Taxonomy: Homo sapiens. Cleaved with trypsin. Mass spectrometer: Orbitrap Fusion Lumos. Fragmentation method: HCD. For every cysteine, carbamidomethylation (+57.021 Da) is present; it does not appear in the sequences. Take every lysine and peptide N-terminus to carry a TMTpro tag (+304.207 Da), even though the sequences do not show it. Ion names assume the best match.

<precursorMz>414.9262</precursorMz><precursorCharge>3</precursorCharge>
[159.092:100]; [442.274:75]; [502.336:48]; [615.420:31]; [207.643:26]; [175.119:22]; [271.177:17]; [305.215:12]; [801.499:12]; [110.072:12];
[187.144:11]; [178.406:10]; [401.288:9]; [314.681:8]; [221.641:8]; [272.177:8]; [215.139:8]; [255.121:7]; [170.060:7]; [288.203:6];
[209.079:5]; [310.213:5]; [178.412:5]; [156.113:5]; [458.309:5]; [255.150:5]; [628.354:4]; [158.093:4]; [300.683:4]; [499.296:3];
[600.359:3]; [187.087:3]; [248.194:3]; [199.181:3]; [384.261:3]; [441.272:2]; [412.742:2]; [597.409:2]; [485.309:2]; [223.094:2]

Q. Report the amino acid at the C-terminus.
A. Arginine, symbol R.

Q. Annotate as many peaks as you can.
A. 175.119 y1 | 288.203 y2 | 401.288 y3 | 502.336 y4 | 615.420 y5 | 801.499 y6 | 442.274 b1 | 221.641 b1 2+ | 628.354 b2 | 314.681 b2 2+ | 158.093 y1-NH3 | 271.177 y2-NH3 | 384.261 y3-NH3 | 485.309 y4-NH3 | 597.409 y5-H2O | 412.742 b4-H2O 2+ | 600.359 a2 | 187.144 internal IT-CO | 215.139 internal IT | 110.072 H immonium | 159.092 W immonium | 305.215 tag ion

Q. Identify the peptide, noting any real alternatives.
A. HWITIIR 99%